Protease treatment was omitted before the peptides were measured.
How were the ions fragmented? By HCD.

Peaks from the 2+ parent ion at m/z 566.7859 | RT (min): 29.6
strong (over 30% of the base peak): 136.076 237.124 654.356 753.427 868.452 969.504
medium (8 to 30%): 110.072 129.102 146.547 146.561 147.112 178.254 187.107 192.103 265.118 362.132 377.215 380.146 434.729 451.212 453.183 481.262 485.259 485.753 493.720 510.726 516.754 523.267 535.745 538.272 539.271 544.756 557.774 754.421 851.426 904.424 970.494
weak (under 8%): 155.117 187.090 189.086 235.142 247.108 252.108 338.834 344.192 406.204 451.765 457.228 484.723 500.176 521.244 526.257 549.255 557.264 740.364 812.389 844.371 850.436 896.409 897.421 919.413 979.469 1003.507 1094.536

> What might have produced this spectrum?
{"YTDVSTRYK": 0.99}

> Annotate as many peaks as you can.
- 147.11: y1 +K
- 654.36: y5
- 753.43: y6 +V
- 377.22: y6^2+
- 868.45: y7 +D
- 434.73: y7^2+
- 969.50: y8 +T
- 485.26: y8^2+
- 265.12: b2 +YT
- 380.15: b3 +D
- 129.10: y1-H2O
- 850.44: y7-H2O
- 851.43: y7-NH3
- 247.11: b2-H2O
- 362.13: b3-H2O
- 484.72: b8-H2O^2+
- 237.12: a2
- 557.77: precursor-H2O^2+
- 187.11: int(VS)
- 189.09: int(ST)
- 136.08: immonium Y

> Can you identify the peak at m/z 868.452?
Ion: y7. m/z: 868.452. Corresponds to the last 7 residues (DVSTRYK), charge 1+.

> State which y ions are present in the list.
y1, y5, y6, y7 and y8.